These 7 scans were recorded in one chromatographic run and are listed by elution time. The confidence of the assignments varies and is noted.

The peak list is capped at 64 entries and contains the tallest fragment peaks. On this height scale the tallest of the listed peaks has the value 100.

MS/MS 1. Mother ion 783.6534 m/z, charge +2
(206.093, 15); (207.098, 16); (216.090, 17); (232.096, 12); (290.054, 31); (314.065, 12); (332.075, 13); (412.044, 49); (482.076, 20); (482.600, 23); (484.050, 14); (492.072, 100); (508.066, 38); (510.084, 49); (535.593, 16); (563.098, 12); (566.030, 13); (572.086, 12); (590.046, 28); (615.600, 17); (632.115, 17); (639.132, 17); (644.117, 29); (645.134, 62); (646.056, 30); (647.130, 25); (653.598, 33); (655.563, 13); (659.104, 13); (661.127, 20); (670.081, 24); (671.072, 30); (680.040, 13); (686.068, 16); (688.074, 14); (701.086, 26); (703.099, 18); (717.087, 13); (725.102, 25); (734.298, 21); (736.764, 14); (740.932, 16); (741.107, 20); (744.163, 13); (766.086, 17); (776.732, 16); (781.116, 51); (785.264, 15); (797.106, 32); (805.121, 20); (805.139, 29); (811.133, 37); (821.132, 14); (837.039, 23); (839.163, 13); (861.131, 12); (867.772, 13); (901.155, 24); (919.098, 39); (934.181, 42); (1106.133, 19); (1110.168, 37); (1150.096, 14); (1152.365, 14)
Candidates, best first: no confident match

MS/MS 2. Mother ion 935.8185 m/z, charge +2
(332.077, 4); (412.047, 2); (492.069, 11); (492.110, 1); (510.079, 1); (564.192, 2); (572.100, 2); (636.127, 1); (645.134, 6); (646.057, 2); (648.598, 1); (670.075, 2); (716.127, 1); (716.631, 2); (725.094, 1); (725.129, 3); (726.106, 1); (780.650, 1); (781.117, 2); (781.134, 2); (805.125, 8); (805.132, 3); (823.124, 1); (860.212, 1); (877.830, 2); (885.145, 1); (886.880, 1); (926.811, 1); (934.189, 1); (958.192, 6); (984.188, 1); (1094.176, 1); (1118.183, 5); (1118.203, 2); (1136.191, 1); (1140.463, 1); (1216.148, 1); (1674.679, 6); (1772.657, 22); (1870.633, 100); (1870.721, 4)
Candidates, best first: none found

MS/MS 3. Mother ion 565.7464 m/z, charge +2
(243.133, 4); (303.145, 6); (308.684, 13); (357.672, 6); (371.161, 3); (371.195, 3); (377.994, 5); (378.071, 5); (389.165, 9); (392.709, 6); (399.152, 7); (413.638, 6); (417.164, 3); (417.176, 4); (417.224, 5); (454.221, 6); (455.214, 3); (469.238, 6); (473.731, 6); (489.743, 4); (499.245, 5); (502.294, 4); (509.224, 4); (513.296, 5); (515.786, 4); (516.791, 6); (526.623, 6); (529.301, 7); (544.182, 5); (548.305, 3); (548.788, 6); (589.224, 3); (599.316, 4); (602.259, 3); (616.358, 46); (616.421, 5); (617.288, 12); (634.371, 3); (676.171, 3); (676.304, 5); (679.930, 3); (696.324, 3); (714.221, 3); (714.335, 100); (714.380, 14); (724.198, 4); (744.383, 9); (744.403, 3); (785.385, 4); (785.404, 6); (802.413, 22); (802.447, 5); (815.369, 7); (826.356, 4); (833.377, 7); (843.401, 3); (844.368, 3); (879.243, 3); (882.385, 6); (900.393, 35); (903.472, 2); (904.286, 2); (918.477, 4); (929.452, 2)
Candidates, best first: unassigned

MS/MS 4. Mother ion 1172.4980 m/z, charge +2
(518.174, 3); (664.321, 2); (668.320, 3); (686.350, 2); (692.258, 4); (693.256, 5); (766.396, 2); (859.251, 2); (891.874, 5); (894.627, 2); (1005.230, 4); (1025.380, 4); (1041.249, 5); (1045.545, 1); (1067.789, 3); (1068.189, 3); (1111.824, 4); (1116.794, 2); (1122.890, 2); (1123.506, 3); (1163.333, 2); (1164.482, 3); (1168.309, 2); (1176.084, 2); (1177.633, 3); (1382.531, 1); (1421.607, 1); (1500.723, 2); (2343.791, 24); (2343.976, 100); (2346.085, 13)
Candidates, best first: no reliable match

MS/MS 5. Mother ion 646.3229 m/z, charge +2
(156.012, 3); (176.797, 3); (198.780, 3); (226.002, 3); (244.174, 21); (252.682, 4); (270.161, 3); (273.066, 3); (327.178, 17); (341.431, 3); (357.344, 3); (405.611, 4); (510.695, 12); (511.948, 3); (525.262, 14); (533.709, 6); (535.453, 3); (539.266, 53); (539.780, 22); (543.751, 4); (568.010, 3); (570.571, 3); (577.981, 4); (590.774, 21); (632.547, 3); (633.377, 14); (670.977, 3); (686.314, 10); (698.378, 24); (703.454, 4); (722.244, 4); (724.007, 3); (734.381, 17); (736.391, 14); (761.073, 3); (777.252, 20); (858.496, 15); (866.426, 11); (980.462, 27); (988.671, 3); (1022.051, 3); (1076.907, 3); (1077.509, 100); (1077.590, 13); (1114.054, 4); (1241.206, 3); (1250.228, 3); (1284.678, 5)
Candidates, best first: no reliable match

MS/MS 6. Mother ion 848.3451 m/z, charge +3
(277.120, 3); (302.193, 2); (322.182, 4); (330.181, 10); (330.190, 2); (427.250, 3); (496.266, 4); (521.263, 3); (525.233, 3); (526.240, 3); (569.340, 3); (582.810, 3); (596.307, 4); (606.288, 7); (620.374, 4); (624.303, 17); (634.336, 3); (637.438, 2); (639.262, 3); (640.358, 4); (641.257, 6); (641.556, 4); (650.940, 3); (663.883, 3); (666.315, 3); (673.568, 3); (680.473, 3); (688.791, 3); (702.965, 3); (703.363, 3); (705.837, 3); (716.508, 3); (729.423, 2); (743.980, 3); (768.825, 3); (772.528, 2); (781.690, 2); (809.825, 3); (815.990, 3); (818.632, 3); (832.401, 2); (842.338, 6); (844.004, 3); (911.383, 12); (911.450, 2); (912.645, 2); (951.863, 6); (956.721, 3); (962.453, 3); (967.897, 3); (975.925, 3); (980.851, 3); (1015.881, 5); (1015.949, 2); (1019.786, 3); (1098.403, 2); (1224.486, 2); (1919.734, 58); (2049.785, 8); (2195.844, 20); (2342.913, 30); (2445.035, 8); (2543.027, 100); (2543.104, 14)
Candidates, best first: no reliable match

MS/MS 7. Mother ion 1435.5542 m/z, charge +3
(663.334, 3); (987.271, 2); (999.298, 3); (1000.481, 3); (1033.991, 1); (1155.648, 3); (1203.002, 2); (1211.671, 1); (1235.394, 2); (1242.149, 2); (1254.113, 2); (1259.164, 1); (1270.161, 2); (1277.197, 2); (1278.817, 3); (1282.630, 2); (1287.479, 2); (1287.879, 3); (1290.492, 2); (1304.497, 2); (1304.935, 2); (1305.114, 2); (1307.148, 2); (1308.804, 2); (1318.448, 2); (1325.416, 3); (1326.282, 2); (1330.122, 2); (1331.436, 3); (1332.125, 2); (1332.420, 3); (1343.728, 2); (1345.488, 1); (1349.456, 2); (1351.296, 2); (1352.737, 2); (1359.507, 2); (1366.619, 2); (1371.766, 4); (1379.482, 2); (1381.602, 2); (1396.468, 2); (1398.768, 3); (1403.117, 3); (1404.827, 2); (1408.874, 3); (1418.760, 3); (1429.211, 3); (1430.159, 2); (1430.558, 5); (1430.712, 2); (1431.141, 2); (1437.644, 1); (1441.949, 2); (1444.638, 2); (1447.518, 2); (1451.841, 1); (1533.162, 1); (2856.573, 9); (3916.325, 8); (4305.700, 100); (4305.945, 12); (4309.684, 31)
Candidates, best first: none found

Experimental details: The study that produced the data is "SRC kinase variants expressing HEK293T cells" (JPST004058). Derived from Homo sapiens. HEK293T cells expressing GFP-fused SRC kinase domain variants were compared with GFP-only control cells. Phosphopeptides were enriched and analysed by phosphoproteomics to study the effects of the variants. Lysate digested with EasyPep Mini kit; phosphopeptides enriched with High-Select TiO2 kit; LC-MS/MS. Conditions of this sample: strain: HEK293T; material: cell lysate; extract: TiO2 phosphopeptide enrichment. Digest: trypsin.